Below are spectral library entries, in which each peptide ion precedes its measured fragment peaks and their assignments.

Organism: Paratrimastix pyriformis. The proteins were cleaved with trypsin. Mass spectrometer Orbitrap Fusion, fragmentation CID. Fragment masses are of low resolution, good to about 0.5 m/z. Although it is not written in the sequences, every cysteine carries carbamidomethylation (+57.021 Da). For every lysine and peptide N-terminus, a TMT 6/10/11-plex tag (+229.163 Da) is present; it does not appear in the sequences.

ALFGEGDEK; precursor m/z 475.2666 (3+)
230.24 70
302.87 88
310.90 112 y_3 2+
325.01 140
351.27 81
360.39 837
365.39 131 b_5-H2O 2+
374.41 646 b_5 2+
376.32 331 y_1
377.28 67 y_1 isotope
393.28 212
394.31 72
402.67 168 b_6 2+
403.31 99
412.23 129
418.28 102
437.48 371
444.88 95
451.53 100 b_7-H2O 2+
454.32 115
460.46 576 b_7 2+
463.43 108
465.77 120
469.37 999 prec-H2O 3+
494.41 57
504.37 104
505.38 304 y_2
516.52 250
524.87 286 b_8 2+
547.85 134
551.25 264
552.34 82
583.31 96
620.36 176 y_3
621.38 69 y_3 isotope
626.78 374
677.36 701 y_4
678.40 206 y_4 isotope
747.54 68 b_5
777.27 51
Reliability: confident, 98%

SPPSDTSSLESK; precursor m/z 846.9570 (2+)
289.21 36 a_1
317.26 149 b_1
376.39 33 y_1
397.14 45
463.30 139 y_2
592.34 53 y_3
640.39 39 y_10 2+
679.79 60
688.86 999 y_11 2+
705.36 31 y_4
713.32 270 b_5
714.59 28
769.64 30
792.42 50 y_5
814.30 30 b_6
828.98 31
832.00 51
838.01 207 prec-H2O 2+
879.50 56 y_6
914.47 21
979.95 23
980.67 367 y_7
982.22 19
1095.72 31 y_8
1101.64 26 b_9
1182.77 32 y_9
1230.85 119 b_10
1279.81 96 y_10
1317.69 21 b_11
1358.79 23 y_11-H2O
1376.82 388 y_11
1377.93 45 y_11 isotope
1379.18 17
1463.90 59
1503.01 16
1520.86 20
1534.92 35
1535.95 43
1537.87 80
1538.87 91
Reliability: confident, 99%

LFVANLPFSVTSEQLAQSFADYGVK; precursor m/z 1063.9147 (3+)
376.45 762 y_1
475.34 229 y_2
532.26 599 y_3
533.31 176 y_3 isotope
589.42 175 b_3
695.49 382 y_4
810.30 286 y_5
881.49 540 y_6
882.39 486
887.42 912 b_6
888.53 308 b_6 isotope
889.41 182
938.32 263
938.97 614 b_15 2+
939.61 249
974.04 348 b_16 2+
1025.45 178
1028.42 486 y_7
1029.45 183 y_7 isotope
1038.64 160
1052.74 173
1082.14 207
1115.64 406 y_8
1116.64 380
1117.50 263
1147.17 336
1191.38 377
1226.68 155 y_9-NH3
1243.62 216 y_9
1248.99 323
1314.70 171 y_10
1317.91 290 b_10
1318.81 380
1330.54 500
1350.39 182
1358.56 434 b_23 2+
1408.72 999
1409.46 406
1634.94 164 b_13
1764.04 189
Reliability: confident, 99%

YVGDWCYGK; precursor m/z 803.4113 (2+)
230.22 67
365.23 87 a_1
376.30 57 y_1
393.30 245 b_1
433.27 98 y_2
464.26 45 a_2
492.30 156 b_2
549.21 58
567.30 46
596.30 152 y_3
615.34 138
623.32 32
661.33 30
664.36 999 b_4
696.87 32
724.76 50
756.48 171 y_4
757.97 55
771.42 54
780.53 51
781.92 53
785.42 67
788.47 28
794.51 236 prec-H2O 2+
850.50 109 b_5
942.49 943 y_5
943.75 56
1010.50 89 b_6
1057.49 70 y_6
1114.66 395 y_7
1173.56 60 b_7
1213.77 265 y_8
1230.62 39 b_8
1376.79 131
1447.73 84
1448.76 400
1449.81 176
1450.89 60
1451.76 68
1477.91 29
Reliability: confident, 99%

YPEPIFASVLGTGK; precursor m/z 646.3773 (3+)
288.17 43
376.28 134 y_1
377.23 32 y_1 isotope
433.31 370 y_2
477.36 33
488.74 66
505.23 36
524.34 131 b_7 2+
534.28 140 y_3
558.93 277 b_8-H2O 2+
567.88 106 b_8 2+
573.30 362 y_4-H2O
574.43 32 y_4-H2O isotope
589.37 41
590.35 51
591.32 406 y_4
592.57 43
596.88 71
604.42 51
608.36 999 b_9-H2O 2+
617.29 181 b_9 2+
625.65 84
634.52 141
637.44 35
658.38 50
673.95 579 b_10 2+
686.43 243 y_5-H2O
702.66 379 b_11 2+
704.41 107 y_5
716.96 34
735.32 33
753.00 615 b_12 2+
772.27 106
772.98 112 y_13 2+
781.09 37
785.32 42
815.61 32
816.83 50
829.57 74 b_5
1116.63 76 b_8-H2O
Reliability: confident, 99%

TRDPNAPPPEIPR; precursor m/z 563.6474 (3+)
175.16 46 y_1
255.25 69 y_2-NH3
265.81 155
301.77 507 b_3 2+
354.81 133 y_6 2+
385.29 357 y_3
386.22 64 y_3 isotope
393.26 65
403.30 258 y_7 2+
407.25 159 b_5 2+
428.76 310
429.46 53
434.07 58
442.80 297 b_6 2+
491.45 223 b_7 2+
531.21 135 b_8-H2O 2+ or b_8-NH3 2+
539.91 117 b_8 2+
541.95 105
549.03 61
554.68 59
557.83 168 prec-H2O 3+
585.22 81 b_3-NH3
602.27 74 b_3
611.36 215 y_5
638.92 116
652.89 999 b_10 2+
695.41 49
708.37 233 y_6
709.46 421 b_11 2+
757.85 75 b_12 2+
766.05 219
766.90 127
768.01 89
805.42 428 y_7
806.53 58 y_7 isotope
867.46 81 b_6-NH3
876.82 82
884.56 163 b_6
1087.62 205 y_10
1088.73 72 y_10 isotope
Reliability: confident, 99%